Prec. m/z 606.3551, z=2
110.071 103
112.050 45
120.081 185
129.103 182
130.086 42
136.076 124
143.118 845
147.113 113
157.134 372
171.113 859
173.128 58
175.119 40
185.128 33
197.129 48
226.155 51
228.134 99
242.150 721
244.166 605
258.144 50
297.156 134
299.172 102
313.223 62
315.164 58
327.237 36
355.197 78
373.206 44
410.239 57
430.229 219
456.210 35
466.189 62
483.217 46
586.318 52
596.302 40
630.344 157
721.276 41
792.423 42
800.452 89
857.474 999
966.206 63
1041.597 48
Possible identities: {"GIAIGGLSIGEPK": 0.99}
Theoretical neutral mass: 1210.6921 Da | Precursor error: +2.9 ppm | Backbone bonds with an ion: 9 of 12 | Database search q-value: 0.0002 | Source protein: Queuine tRNA-ribosyltransferase (tgt, S5ZUR0) | Protein positions: 218-230 | Order not shown by the fragments: G1-I2, G6-L7, S8-I9
Identified fragments:
857.474,y9
171.113,b2
143.118,a2
242.150,b3
244.166,y2
157.134,internal-IA-CO
430.229,y4
129.103,y1-H2O
630.344,y6
147.113,y1
299.172,internal-AIGG
228.134,internal-IGG
800.452,y8
355.197,y3-H2O
315.164,internal-GGLS
226.155,y2-H2O
258.144,internal-GLS
1041.597,y11
373.206,y3
130.086,y1-NH3
185.128,internal-IA

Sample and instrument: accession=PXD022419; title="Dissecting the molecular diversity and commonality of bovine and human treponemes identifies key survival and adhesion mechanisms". Experimental condition: organism: Treponema pedis; material: cell pellet. Protein digestion was performed with trypsin. Data acquired on Q Exactive.